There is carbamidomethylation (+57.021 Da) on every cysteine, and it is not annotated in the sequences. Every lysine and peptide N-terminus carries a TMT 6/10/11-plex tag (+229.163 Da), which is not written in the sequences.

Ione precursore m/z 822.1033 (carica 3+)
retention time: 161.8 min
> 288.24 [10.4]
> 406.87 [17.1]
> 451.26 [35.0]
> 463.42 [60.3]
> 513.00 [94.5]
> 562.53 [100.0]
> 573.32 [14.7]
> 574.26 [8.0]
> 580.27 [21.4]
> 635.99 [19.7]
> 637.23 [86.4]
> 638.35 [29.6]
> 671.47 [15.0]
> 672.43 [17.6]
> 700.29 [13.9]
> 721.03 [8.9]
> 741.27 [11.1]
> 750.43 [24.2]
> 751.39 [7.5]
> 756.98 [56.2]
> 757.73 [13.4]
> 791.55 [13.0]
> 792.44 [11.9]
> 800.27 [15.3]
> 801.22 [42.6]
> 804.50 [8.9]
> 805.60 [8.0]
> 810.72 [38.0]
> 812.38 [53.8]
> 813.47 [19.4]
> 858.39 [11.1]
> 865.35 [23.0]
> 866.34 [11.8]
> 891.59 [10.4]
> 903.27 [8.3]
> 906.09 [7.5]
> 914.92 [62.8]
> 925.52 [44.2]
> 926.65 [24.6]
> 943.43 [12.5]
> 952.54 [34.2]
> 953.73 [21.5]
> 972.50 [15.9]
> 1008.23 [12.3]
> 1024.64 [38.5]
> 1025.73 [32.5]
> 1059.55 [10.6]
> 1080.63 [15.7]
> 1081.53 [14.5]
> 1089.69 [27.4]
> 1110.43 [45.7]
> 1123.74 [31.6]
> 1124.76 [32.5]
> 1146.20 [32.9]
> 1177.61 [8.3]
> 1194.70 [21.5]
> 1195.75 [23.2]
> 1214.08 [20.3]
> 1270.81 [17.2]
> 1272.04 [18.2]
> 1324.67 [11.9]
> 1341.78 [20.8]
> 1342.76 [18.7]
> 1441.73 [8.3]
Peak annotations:
y2 +LR: 288.24
y3 +Y: 451.26
y4 +E: 580.27
y5 +G: 637.23
y6 +I: 750.43
y7 +D: 865.35
y8 +S: 952.54
y9 +Q: 1080.63
y10 +N: 1194.70
y11 +F: 1341.78
y11++: 671.47
y12++ +V: 721.03
b3 +DLD: 573.32
b5 +PA: 741.27
b6 +A: 812.38
b7 +I: 925.52
b7++: 463.42
b8 +V: 1024.64
b8++: 513.00
b9 +V: 1123.74
b10 +F: 1270.81
b10++: 635.99
b12++ +NQ: 756.98
b14++ +SD: 858.39
b15++ +I: 914.92
b16++ +G: 943.43
y11-NH3: 1324.67
b13-H2O++: 791.55
y5 isotope: 638.35
y6 isotope: 751.39
b6 isotope: 813.47
y7 isotope: 866.34
b7 isotope: 926.65
y8 isotope: 953.73
y11 isotope: 1342.76
Call: DLDPAAIVVFNQSDIGEYLR (prob. 99%)
Elemental formula: C108[13C]4H175N26[15N]O35; Calculated monoisotopic mass: 2463.2848 Da; Protein match: 60S ribosome subunit biogenesis protein NIP7 homolog (PAPYR_4302, A0ABQ8UL82); Location: 155-174; Order not fixed by the main ion series: D1-D3, P4-A5, L19-R20

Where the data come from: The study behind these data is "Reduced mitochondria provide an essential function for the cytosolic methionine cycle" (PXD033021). Organism(s): Paratrimastix pyriformis. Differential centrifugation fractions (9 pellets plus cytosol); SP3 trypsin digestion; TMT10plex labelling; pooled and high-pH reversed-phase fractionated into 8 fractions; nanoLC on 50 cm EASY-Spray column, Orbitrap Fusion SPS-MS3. Conditions of this sample: material: cells; tmt channels: differential centrifugation subcellular fractions (LOPIT). The protein sample was treated with trypsin for digestion. Precursors were fragmented using CID; instrument: Orbitrap Fusion. Fragment m/z values are accurate only to about 0.5.